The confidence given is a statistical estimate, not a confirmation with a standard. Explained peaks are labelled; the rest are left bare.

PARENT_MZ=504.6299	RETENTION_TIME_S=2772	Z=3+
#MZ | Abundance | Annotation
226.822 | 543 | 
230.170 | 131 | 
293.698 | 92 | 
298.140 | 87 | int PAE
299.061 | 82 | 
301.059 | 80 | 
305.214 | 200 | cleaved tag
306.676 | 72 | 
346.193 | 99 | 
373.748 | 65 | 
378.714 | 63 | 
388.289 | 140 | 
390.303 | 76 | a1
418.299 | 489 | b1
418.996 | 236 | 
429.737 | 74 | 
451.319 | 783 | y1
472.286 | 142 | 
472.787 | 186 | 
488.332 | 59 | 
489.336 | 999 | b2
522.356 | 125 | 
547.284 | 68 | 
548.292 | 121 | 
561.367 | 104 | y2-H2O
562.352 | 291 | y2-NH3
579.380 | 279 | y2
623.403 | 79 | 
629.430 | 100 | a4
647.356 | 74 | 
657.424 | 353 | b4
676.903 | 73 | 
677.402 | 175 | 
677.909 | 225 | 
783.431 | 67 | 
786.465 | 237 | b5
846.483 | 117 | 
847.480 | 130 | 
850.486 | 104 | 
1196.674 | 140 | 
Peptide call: (+304.21)-IAPAEM(+15.99)QK(+304.21), very strong, 99%
Molecular formula: C54[13C]14H116N12[15N]4O19S | Precursor error: +0.3 ppm | Backbone bonds with an ion: 6 of 7 | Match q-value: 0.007 | Source protein: Lipoprotein (Bd2032, Q6MLH8) | Position in protein: 65-72 | Measured neutral mass: 1510.868 Da

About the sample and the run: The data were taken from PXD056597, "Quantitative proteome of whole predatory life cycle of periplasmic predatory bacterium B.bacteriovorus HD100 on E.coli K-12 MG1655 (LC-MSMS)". Source organism: Bdellovibrio bacteriovorus HD100. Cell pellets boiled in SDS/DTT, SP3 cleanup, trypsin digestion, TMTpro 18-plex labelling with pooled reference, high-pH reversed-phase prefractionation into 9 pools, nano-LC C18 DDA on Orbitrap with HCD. Recorded for this sample: strain: HD100 and K-12 MG1655; material: cell pellet; genotype: wild type; medium: Ca/HEPES buffer. The digesting enzyme was trypsin. MS instrument: Orbitrap Fusion Lumos.